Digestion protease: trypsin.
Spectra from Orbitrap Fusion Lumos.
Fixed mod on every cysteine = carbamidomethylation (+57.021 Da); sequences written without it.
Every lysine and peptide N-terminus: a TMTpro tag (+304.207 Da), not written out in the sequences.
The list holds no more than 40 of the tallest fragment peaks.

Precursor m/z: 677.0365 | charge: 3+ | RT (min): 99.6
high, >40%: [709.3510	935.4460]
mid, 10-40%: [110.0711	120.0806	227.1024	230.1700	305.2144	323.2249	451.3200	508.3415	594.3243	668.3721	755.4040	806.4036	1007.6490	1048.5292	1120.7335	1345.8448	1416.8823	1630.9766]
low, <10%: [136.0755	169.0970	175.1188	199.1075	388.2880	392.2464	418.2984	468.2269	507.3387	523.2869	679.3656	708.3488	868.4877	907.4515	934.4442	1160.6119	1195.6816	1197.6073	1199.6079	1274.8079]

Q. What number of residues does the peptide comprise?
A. 13 residues in total.

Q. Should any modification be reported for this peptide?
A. No, none.

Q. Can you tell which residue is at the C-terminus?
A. K (lysine).

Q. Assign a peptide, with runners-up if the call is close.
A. SMADPELLLSCGK
How sure: 99%

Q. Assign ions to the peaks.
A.
709.3510  b4
935.4460  b6
508.3415  y2
451.3200  y1
755.4040  y4
1048.5292  b7
668.3721  y3
227.1024  int(PE)
806.4036  b5
305.2144  whole tag
594.3243  b3
868.4877  y5
523.2869  b2
199.1075  int(PE-CO)
907.4515  a6
392.2464  b1

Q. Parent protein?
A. Protein transport protein Sec31A (Sec31a, Q3UPL0), residues 269 to 281.